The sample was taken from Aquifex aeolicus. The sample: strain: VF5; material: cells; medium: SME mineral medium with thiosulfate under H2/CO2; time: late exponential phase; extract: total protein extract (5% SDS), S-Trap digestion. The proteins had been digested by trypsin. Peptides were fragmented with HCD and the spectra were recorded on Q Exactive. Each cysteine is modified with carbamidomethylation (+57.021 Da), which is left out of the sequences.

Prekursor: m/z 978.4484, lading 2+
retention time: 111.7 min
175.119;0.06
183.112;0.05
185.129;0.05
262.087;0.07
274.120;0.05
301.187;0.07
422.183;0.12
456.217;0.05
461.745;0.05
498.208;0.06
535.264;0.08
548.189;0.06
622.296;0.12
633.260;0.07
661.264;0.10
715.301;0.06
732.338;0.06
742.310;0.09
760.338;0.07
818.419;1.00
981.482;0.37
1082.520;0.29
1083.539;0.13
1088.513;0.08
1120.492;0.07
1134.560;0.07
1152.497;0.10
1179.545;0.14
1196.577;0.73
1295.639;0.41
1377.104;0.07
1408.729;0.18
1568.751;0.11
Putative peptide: GSGGECLVNTYPVSLSCR
How sure: 99%
Monoisotopic mass: 1954.8877 Da; Precursor mass error: -2.8 ppm; Matched intensity: 79%; Source protein: Response regulatory domain-containing protein (aq_601, O66860); Residues: 144-161; Species: Aquifex aeolicus; Order not fixed by the main ion series: G1-E5, P12-V13, S16-C17
Interpreted peaks:
y(1) 175.119
int CL 274.120
y(3) 422.183
y(4) 535.264
y(5) 622.296
b(7) 661.264
a(8) 732.338
b(8)-H2O 742.310
b(8) 760.338
y(7) 818.419
y(8) 981.482
y(9) 1082.520
b(11)-H2O 1120.492
y(10)-NH3 1179.545
y(10) 1196.577
y(11) 1295.639
y(12) 1408.729
y(13) 1568.751